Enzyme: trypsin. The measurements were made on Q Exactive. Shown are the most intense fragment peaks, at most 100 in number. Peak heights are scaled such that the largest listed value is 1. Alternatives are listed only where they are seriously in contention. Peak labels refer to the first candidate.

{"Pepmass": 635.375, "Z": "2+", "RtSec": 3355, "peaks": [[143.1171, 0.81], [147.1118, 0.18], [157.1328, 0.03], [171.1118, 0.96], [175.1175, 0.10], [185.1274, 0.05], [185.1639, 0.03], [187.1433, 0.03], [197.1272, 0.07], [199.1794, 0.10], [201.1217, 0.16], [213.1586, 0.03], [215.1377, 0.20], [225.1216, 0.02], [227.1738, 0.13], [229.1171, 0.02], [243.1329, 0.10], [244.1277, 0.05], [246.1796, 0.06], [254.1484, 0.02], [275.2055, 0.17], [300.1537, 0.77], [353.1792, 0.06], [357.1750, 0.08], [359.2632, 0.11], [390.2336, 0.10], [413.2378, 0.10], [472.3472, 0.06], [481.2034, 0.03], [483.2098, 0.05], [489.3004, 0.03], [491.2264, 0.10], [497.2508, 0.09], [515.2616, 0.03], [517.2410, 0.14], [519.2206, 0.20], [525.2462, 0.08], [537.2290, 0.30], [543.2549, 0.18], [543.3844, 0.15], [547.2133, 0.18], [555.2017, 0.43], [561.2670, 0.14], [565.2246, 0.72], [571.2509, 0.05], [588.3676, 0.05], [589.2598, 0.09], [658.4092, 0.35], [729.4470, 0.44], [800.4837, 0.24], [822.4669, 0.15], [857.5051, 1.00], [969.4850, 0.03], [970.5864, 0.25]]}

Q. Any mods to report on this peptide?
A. Yes, this peptide carries deamidation on N8.

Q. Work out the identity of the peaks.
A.
- y1 +K, 147.1118
- y2 +V, 246.1796
- y3 +L, 359.2632
- y4 +L, 472.3472
- y5 +A, 543.3844
- y6 +N[Deamidated], 658.4092
- y7 +A, 729.4470
- y8 +A, 800.4837
- y9 +G, 857.5051
- y10 +L, 970.5864
- b2 +GI, 171.1118
- b3 +E, 300.1537
- b4 +L, 413.2378
- a2, 143.1171
- internal AL-CO, 157.1328
- internal AL, 185.1274
- internal LV-CO, 185.1639
- internal LL-CO, 199.1794
- internal LV, 213.1586
- internal IE-CO, 215.1377
- internal IE-H2O, 225.1216
- internal LL, 227.1738
- internal IE, 243.1329

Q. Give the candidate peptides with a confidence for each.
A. {"GIELGAAN[Deamidated]ALLVK": 0.99}

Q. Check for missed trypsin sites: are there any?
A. No site was missed.

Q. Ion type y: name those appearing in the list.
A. y1, y2, y3, y4, y5, y6, y7, y8, y9 and y10.

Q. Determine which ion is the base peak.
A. Identity of m/z 857.5051: y9 - the last 9 residues (GAANALLVK), charge 1+.

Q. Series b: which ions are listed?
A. b2, b3 and b4.